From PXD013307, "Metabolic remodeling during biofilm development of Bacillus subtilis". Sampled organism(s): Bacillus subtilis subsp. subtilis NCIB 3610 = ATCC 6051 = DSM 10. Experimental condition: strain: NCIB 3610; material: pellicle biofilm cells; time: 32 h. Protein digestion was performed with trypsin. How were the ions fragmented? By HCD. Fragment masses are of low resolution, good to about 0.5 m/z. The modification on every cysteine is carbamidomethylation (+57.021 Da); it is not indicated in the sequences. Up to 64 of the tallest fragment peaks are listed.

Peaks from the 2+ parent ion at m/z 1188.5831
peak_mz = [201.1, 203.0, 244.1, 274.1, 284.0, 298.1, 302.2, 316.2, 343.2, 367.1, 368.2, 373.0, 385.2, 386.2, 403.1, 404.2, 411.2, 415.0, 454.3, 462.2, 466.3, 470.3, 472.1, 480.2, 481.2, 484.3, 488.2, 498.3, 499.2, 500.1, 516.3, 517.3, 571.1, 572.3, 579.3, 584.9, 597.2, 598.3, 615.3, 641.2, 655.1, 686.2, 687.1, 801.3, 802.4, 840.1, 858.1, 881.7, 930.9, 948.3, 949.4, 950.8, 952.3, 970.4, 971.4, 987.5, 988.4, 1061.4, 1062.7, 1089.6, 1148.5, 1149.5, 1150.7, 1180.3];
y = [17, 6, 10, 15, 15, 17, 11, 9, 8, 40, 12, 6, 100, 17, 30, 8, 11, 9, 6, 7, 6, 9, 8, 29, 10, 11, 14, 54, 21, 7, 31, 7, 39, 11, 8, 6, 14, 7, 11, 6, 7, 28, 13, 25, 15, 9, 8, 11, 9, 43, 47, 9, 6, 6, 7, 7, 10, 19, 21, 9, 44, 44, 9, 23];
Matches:
1) SITTIVNEELQSIFDDCHVR (firm, 99%)
Chemical formula: C101H162N28O36S | Calculated monoisotopic mass: 2375.1427 Da | Share of listed intensity explained: 58% | Bonds covered: 13 of 19 | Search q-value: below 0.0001 | Protein match: Phosphoribosylaminoimidazole-succinocarboxamide synthase (purC, P12046) | Protein's organism: Bacillus subtilis | Precursor neutral mass: 2375.152 Da
Peak assignments:
* 411.2 = y3
* 571.1 = y4
* 686.2 = y5
* 801.3 = y6
* 948.3 = y7
* 1061.4 = y8
* 1148.5 = y9
* 930.9 = y15++
* 201.1 = b2
* 302.2 = b3
* 403.1 = b4
* 516.3 = b5
* 615.3 = b6
* 987.5 = b9
* 284.0 = b3-H2O
* 385.2 = b4-H2O
* 498.3 = b5-H2O
* 597.2 = b6-H2O
* 970.4 = b9-NH3
* 488.2 = a5
* 274.1 = y2 or a3
* 386.2 = b4-H2O 13C
* 404.2 = b4 13C
* 499.2 = b5-H2O 13C
* 517.3 = b5 13C
* 572.3 = y4 13C
* 687.1 = y5 13C
* 802.4 = y6 13C